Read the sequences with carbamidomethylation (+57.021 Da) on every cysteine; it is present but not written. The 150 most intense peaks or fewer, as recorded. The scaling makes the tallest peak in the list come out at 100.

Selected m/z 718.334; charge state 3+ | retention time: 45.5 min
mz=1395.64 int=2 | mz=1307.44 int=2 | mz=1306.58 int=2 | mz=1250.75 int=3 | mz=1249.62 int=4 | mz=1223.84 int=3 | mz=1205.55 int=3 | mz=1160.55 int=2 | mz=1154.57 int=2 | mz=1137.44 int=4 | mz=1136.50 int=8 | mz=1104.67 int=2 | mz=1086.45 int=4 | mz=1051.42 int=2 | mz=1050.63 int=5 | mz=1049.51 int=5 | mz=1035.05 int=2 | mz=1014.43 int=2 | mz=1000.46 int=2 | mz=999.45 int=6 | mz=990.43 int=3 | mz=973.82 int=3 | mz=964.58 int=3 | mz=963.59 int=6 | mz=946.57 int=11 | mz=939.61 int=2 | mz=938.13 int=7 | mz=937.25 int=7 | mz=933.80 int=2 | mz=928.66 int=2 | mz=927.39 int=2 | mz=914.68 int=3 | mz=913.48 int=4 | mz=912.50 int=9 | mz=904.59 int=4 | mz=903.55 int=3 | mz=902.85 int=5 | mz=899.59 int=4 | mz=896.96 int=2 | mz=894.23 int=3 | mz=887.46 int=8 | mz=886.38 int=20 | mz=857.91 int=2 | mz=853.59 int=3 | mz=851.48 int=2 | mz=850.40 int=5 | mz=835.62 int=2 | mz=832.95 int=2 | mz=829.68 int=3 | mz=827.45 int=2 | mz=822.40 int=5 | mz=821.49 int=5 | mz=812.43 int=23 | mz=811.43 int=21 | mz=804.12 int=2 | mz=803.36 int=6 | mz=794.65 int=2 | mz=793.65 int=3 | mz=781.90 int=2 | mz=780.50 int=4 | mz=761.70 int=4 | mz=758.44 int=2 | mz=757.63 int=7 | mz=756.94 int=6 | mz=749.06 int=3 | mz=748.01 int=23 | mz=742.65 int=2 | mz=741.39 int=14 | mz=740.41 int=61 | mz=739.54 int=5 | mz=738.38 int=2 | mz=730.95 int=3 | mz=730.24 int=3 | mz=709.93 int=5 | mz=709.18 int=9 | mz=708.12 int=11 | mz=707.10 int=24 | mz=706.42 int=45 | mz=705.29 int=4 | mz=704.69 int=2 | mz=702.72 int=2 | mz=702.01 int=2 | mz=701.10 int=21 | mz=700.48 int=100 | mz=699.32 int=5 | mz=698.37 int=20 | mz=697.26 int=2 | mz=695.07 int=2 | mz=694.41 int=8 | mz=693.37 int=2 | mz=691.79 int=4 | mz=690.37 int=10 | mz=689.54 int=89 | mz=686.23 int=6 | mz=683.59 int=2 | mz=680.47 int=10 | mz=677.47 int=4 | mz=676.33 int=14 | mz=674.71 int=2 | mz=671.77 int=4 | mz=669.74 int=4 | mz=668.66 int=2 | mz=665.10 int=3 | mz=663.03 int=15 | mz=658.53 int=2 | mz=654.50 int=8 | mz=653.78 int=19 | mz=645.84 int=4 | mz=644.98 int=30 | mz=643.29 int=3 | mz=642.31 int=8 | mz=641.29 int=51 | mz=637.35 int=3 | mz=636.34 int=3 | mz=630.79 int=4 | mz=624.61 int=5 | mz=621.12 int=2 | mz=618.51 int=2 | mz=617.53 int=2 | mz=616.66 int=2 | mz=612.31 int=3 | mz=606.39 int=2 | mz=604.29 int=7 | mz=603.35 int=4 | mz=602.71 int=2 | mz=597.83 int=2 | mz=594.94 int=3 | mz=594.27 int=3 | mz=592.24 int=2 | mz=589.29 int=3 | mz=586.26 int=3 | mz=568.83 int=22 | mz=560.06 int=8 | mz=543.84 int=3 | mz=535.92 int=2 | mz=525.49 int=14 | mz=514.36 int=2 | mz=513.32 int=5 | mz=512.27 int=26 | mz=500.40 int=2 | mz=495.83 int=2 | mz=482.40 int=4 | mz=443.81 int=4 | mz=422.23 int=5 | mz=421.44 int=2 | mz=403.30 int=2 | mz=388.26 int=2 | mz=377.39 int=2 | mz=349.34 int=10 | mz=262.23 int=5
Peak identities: 262.23 (y2) | 349.34 (y3) | 512.27 (y4) | 641.29 (y5) | 740.41 (y6) | 811.43 (y7) | 912.50 (y8) | 999.45 (y9) | 1086.45 (y10) | 543.84 (y10(2+)) | 1249.62 (y11) | 689.54 (y12(2+)) | 850.40 (y15(2+)) | 705.29 (b6) | 1154.57 (b10) | 946.57 (b17(2+)) | 680.47 (y12-H2O(2+)) | 886.38 (b8-H2O) | 1049.51 (b9-H2O) | 525.49 (b9-H2O(2+)) | 568.83 (b10-H2O(2+)) | 663.03 (b12-H2O(2+)) | 698.37 (b13-H2O(2+)) | 748.01 (b14-H2O(2+)) | 812.43 (b15-H2O(2+)) | 513.32 (y4 isotope) | 642.31 (y5 isotope) | 741.39 (y6 isotope) | 913.48 (y8 isotope) | 1000.46 (y9 isotope) | 1250.75 (y11 isotope)
Best candidate: EPVQNHAQYSSTAVEYSSR
Est. probability: 99%
Formula: C91H137N27O34
Monoisotopic mass: 2151.9821 Da
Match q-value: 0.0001

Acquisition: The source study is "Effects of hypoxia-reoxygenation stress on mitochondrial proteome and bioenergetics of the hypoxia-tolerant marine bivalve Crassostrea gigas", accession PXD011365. The biological source of the sample is Magallana gigas. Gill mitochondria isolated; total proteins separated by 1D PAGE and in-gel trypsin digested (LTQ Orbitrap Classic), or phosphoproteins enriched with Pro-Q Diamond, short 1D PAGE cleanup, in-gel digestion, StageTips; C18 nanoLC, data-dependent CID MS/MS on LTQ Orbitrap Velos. Recorded for this sample: material: gill mitochondria; extract: phosphoprotein-enriched mitochondrial proteins. Digestion of the proteins employed trypsin. Fragmented using CID. Expect fragment mass errors of up to 0.5 m/z.